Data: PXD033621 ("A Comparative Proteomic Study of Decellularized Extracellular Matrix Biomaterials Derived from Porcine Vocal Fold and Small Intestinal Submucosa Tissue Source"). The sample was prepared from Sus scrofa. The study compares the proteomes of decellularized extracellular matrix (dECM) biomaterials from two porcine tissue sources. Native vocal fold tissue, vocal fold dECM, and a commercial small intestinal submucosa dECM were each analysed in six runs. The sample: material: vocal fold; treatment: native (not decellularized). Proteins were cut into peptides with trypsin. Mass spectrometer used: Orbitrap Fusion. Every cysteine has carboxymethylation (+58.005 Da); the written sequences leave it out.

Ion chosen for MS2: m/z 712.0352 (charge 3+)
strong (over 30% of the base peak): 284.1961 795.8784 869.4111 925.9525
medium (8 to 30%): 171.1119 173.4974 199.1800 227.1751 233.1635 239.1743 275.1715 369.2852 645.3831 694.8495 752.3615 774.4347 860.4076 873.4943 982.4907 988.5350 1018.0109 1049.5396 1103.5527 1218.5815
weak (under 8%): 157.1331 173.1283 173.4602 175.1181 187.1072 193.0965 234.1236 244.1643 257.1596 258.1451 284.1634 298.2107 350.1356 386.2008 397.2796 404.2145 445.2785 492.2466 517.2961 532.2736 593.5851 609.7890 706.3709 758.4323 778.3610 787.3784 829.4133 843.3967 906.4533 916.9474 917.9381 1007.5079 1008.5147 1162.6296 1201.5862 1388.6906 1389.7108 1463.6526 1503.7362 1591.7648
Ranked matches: {"VALLFSDGLDDDVEKLEQK": "99%"}
Theoretical neutral mass: 2133.0841 Da; Cleavages seen: 16 of 18; Measured neutral mass: 2133.084 Da; Stretches of unproven order: G8-L9, Q18-K19
Interpreted peaks: 275.1715 [y2+], 404.2145 [y3+], 517.2961 [y4+], 645.3831 [y5+], 774.4347 [y6+], 873.4943 [y7+], 988.5350 [y8+], 1103.5527 [y9+], 1218.5815 [y10+], 609.7890 [y10++], 1388.6906 [y12+], 694.8495 [y12++], 1503.7362 [y13+], 752.3615 [y13++], 795.8784 [y14++], 869.4111 [y15++], 925.9525 [y16++], 982.4907 [y17++], 1018.0109 [y18++], 171.1119 [b2+], 284.1961 [b3+], 397.2796 [b4+], 257.1596 [y2-H2O+], 258.1451 [y2-NH3+], 386.2008 [y3-H2O+], 860.4076 [y15-H2O++], 916.9474 [y16-H2O++], 369.2852 [a4+], 199.1800 [internal LL-CO], 227.1751 [internal LL], 298.2107 [internal ALL], 350.1356 [internal FSD], 445.2785 [internal ALLF]